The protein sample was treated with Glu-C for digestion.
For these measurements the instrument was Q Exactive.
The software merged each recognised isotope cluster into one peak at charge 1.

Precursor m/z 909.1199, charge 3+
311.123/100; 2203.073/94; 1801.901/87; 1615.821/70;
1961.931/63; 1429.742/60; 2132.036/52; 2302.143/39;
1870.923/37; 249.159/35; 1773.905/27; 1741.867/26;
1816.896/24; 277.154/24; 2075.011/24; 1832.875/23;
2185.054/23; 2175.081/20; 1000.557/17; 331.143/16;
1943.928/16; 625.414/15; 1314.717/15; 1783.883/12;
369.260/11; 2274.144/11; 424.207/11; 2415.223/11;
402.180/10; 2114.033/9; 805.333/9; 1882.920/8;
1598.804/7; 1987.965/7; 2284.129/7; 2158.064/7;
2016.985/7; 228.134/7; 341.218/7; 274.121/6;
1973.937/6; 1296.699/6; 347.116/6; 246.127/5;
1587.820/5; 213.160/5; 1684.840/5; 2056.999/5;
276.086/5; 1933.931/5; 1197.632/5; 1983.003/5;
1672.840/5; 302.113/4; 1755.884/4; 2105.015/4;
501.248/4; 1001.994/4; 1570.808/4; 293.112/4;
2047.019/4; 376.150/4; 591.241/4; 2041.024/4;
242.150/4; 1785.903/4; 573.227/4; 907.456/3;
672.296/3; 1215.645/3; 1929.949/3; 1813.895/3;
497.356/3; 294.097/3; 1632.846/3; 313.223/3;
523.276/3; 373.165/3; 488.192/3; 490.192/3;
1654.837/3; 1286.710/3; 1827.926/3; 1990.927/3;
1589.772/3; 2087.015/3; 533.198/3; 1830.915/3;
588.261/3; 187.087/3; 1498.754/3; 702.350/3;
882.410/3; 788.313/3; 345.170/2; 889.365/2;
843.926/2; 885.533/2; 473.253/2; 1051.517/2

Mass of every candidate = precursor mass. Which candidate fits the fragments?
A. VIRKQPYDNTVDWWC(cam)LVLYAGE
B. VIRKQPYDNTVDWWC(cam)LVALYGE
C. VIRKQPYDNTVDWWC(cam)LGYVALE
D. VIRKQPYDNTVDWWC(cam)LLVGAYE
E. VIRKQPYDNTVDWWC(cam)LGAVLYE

VIRKQPYDNTVDWWC(cam)LGAVLYE, choice E. The b and y ions that match come to 13 for A, 13 for B, 14 for C, 15 for D and 20 for E.

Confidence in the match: confident
Ion assignments:
213.160	b2
228.134	int(GAV)
242.150	int(LGA)
246.127	int(C(cam)L-CO)
249.159	int(LY-CO)
274.121	int(C(cam)L)
277.154	int(LY)
293.112	y2-H2O
302.113	int(DW)
311.123	y2
331.143	int(C(cam)LG)
341.218	int(LGAV)
345.170	int(WW-CO)
347.116	int(WC(cam))
369.260	b3
373.165	int(WW)
376.150	int(PYD)
402.180	int(C(cam)LGA)
424.207	y3
488.192	int(DWW)
490.192	int(PYDN)
497.356	b4
523.276	y4
533.198	int(WWC(cam))
591.241	int(PYDNT)
625.414	b5
885.533	b7
1000.557	b8
1197.632	b10-H2O
1215.645	b10
1296.699	b11-H2O
1314.717	b11
1429.742	b12
1587.820	a13
1598.804	b13-NH3
1615.821	b13
1773.905	a14
1783.883	b14-H2O
1801.901	b14
1933.931	a15
1943.928	b15-H2O
1961.931	b15
2047.019	a16
2056.999	b16-H2O
2075.011	b16
2114.033	b17-H2O
2132.036	b17
2175.081	a18
2185.054	b18-H2O
2203.073	b18
2274.144	a19
2284.129	b19-H2O
2302.143	b19
2415.223	b20